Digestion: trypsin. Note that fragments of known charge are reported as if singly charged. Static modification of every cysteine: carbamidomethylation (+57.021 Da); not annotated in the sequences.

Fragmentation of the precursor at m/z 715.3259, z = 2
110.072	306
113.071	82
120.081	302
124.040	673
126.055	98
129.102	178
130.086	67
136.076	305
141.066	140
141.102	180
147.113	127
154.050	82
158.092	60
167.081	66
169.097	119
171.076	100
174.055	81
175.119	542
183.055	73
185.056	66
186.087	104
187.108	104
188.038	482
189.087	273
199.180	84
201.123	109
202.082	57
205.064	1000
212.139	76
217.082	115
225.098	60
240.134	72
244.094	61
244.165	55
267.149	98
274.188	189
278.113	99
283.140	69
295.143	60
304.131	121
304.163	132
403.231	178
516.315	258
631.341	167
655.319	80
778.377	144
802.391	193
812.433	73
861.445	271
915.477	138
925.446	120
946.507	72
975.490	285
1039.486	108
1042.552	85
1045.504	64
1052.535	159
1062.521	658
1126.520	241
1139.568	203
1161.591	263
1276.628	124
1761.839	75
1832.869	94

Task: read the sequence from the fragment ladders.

The precursor ion at m/z 715.3259 carries charge 2+, so its neutral mass is 1428.637 Da.

y ions read from the C-terminal end; the starting point is water plus a proton (19.018):
y1 175.119: +156.101 = R
y2 304.163: +129.044 = E
y3 403.231: +99.068 = V
y4 516.315: +113.084 = L/I
y5 631.341: +115.026 = D
y6 778.377: +147.036 = M(+15.99)
y7 925.446: +147.069 = F
y8 1039.486: +114.040 = N
y9 1126.520: +87.034 = S
Beyond the last y ion, up to the whole peptide (MH+): 303.12 = possibly M(+15.99) + R

Reading from the N-terminal end, the b series starts at a proton (1.007):
b2 205.064: +204.057 = possibly G + M(+15.99)
b3 304.131: +99.067 = V

These singly charged ions give only part of the sequence: [204.057 Da]VSNFM[+15.9949]DLVER. Mass does not tell L from I, so L stands for either.

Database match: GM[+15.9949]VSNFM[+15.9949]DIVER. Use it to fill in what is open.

204.057: GM[+15.9949], 204.057 by calculation
Total: 1428.638 Da calculated, 1428.637 Da from the precursor.

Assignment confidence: 0.99
Fragment annotation: 120.081 = imm. F, 141.066 = b2-CH4SO, 158.092 = y1-NH3, 175.119 = y1, 205.064 = b2, 240.134 = b3-CH4SO, 304.131 = b3, 304.163 = y2, 403.231 = y3, 516.315 = y4, 631.341 = y5, 778.377 = y6, 861.445 = y7-CH4SO, 925.446 = y7, 975.490 = y8-CH4SO, 1039.486 = y8, 1062.521 = y9-CH4SO, 1126.520 = y9, 1161.591 = y10-CH4SO